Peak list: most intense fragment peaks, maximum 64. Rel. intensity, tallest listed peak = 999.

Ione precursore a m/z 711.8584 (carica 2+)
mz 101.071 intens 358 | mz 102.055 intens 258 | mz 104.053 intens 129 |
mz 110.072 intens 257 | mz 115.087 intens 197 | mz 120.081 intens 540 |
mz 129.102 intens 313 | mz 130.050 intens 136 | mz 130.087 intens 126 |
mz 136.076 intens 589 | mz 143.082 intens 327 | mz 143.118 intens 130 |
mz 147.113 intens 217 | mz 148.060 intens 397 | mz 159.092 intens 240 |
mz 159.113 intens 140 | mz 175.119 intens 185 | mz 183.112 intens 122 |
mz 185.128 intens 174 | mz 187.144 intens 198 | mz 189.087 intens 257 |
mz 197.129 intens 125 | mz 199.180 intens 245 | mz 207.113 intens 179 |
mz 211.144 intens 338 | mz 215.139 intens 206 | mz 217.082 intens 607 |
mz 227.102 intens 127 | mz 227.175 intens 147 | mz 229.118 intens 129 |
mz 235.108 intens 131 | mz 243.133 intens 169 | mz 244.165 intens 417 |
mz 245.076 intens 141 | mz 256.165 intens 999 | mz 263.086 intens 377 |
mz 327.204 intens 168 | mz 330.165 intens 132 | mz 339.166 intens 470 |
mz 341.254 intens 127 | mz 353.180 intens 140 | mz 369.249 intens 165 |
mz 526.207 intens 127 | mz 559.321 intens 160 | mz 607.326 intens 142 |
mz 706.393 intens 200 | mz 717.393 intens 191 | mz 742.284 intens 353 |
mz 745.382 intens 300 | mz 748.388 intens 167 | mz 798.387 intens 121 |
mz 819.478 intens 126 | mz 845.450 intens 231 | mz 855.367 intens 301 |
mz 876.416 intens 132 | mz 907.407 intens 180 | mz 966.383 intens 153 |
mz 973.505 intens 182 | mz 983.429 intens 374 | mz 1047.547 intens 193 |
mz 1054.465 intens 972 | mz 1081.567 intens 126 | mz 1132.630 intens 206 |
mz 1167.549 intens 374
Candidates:
* AALLAQLSEQLDE + a sodium ion in place of a proton (+21.982 Da) (site open), probability 90%
Protein match: LD24714p (Prp40, Q9VQK5)
Position in protein: 794-806
Precursor neutral mass: 1421.702 Da
Identified fragments: 148.060 is y1, 263.086 is y2, 742.284 is y6, 855.367 is y7, 983.429 is y8, 1054.465 is y9, 1167.549 is y10, 143.082 is b2, 256.165 is b3, 369.249 is b4, 1047.547 is b10, 130.050 is y1-H2O, 245.076 is y2-H2O, 115.087 is a2, 341.254 is a4, 101.071 is imm(Q), 102.055 is imm(E)

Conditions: The sample material stems from Drosophila melanogaster. The proteins had been digested by trypsin. The peptide ions were fragmented by HCD; the mass spectrometer was Q Exactive.